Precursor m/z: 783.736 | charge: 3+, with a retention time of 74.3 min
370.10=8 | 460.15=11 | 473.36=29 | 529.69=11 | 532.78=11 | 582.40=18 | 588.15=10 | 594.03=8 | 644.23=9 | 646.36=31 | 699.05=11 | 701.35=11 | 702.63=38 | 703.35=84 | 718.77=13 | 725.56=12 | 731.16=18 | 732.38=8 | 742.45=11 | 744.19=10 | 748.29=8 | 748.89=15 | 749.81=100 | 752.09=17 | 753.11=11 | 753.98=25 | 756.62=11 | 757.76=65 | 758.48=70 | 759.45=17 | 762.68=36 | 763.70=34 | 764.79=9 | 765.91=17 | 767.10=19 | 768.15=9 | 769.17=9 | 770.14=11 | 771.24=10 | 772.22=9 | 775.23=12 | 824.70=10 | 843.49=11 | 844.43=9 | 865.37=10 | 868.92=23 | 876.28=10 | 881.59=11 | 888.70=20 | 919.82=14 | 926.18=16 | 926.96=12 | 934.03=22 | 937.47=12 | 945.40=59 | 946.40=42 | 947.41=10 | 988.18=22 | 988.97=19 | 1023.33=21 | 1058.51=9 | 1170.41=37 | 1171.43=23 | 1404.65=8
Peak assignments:
y4: 460.15
y5: 588.15
y6: 701.35
y8^2: 473.36
y9: 1058.51
y10^2: 594.03
b11^2: 532.78
b12^2: 582.40
b13^2: 646.36
b14: 1404.65
b14^2: 703.35
b17^2: 881.59
b15-H2O^2: 742.45
y8 or b18^2: 945.40
First choice: [Carbamidomethyl]-HGGAVGIDGQDVQLPFLQGDLR
Estimated probability: 0.30
Precursor neutral mass: 2348.186 Da

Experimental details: The sample was digested using trypsin. Method used for fragmentation: CID. The fragment scans are low resolution (about ±0.5 m/z).